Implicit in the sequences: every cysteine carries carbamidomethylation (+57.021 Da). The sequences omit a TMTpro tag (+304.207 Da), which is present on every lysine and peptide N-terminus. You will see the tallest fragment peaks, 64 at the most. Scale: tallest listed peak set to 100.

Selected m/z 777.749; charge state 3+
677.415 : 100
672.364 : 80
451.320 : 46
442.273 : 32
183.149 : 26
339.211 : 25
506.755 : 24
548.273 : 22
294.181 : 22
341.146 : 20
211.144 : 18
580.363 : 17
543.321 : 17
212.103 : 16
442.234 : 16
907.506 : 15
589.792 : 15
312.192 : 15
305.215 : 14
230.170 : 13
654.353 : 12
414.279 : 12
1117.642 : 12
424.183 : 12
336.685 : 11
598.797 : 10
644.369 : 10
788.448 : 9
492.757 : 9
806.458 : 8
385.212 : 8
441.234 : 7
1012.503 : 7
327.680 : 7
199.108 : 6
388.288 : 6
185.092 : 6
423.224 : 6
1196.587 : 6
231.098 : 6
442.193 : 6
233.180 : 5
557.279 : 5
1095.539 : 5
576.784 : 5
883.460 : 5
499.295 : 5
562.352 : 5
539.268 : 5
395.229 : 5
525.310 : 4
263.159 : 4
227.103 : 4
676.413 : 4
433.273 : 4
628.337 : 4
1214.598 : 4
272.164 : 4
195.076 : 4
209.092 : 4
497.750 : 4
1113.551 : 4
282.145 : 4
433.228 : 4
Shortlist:
1. HTEPNETTPLTEPEK: near certain, 99%
PTMs: only the fixed ones | Intensity explained: 86% | Backbone bonds with an ion: 13 of 14 | Organism: Rattus norvegicus | Precursor neutral mass: 2330.225 Da | Order not fixed by the main ion series: P9-L10
Marked peaks: y1 at 451.320; y2 at 580.363; y3 at 677.415; y3++ at 339.211; y4 at 806.458; y5 at 907.506; y7 at 1117.642; b1 at 442.273; b2 at 543.321; b2++ at 272.164; b3 at 672.364; b3++ at 336.685; b4++ at 385.212; b5 at 883.460; b5++ at 442.234; b6 at 1012.503; b6++ at 506.755; b7 at 1113.551; b7++ at 557.279; b8 at 1214.598; y2-H2O at 562.352; y4-H2O at 788.448; b2-H2O at 525.310; b2-H2O++ at 263.159; b3-H2O at 654.353; b3-H2O++ at 327.680; b5-H2O++ at 433.228; b6-H2O++ at 497.750; b7-H2O at 1095.539; b7-H2O++ at 548.273; b8-H2O at 1196.587; b8-H2O++ at 598.797; a1 at 414.279; a3 at 644.369; PL-CO internal at 183.149; TP internal at 199.108; EP-H2O internal at 209.092; PL internal at 211.144; PN internal at 212.103; EP internal at 227.103; TE internal at 231.098; TPL-H2O internal at 294.181; TPL internal at 312.192; EPN internal at 341.146; PLTE internal at 441.234; TEPN internal at 442.193; cleaved tag at 305.215

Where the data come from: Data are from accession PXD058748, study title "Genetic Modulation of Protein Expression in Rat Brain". This sample is of Rattus norvegicus origin. Conditions of this sample: material: whole brain. Protease: trypsin. The fragmentation method was HCD, and the measurements were made on Orbitrap Fusion.